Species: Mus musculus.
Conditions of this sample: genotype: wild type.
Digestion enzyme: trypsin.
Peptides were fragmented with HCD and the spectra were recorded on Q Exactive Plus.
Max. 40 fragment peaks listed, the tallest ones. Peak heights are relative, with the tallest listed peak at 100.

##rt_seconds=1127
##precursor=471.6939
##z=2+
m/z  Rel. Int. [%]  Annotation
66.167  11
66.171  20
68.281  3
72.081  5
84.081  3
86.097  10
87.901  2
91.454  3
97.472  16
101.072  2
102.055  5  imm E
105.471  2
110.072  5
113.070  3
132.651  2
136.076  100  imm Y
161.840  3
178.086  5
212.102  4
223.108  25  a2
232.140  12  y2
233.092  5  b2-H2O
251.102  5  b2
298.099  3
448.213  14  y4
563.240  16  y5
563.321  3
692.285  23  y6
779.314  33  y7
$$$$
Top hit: YSEDSEGR (prob. 99%)
PTMs: none | Elemental formula: C37H55N11O18 | Theoretical neutral mass: 941.3727 Da | Mass error: +0.6 ppm | Matched intensity: 70% | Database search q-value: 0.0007 | From protein: Inward rectifier potassium channel 16 (Kcnj16, Q9Z307) | Protein positions: 223-230 | Protein's organism: Mus musculus | Measured neutral mass: 941.373 Da | Order not fixed by the main ion series: S5-E6, G7-R8